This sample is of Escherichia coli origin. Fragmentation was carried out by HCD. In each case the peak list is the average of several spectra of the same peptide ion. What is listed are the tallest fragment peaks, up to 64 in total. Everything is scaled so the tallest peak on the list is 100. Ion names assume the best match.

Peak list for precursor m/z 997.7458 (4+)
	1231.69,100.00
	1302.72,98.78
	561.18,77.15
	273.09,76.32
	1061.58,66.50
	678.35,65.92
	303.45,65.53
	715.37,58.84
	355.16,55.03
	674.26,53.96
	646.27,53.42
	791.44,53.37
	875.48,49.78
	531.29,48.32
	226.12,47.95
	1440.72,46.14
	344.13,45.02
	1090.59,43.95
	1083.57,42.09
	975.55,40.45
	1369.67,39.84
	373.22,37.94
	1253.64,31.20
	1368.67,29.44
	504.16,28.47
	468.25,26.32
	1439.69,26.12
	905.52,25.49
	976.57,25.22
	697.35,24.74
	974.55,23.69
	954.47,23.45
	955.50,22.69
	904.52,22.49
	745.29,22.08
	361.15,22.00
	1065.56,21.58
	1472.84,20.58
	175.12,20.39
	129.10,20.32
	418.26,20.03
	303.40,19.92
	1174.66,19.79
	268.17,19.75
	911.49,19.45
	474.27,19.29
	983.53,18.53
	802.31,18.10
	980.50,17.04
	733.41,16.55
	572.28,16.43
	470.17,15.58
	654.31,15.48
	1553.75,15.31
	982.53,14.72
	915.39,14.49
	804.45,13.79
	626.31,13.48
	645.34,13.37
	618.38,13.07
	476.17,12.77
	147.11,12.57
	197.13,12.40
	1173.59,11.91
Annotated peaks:
ion	m/z
y1	147.11
y4	418.26
y6	618.38
y7	733.41
y8	804.45
y9	875.48
y10	974.55
y11	1061.58
y11 2+	531.29
y12	1174.66
y13	1231.69
y14	1302.72
y16	1472.84
y1-H2O	129.10
Call: YSYEASLM[Oxidation]ALHDRDVIRTM[Oxidation]AC[Carbamidomethyl]GIAGLSVAADSLSAIK [strong]
Mods: oxidation on M8, oxidation on M19 and carbamidomethylation on C21
Formula: C170H279N47O57S3
Intensity explained: 25%
Protein: Formate acetyltransferase 1 (pflB, P09373)
Organism: Escherichia coli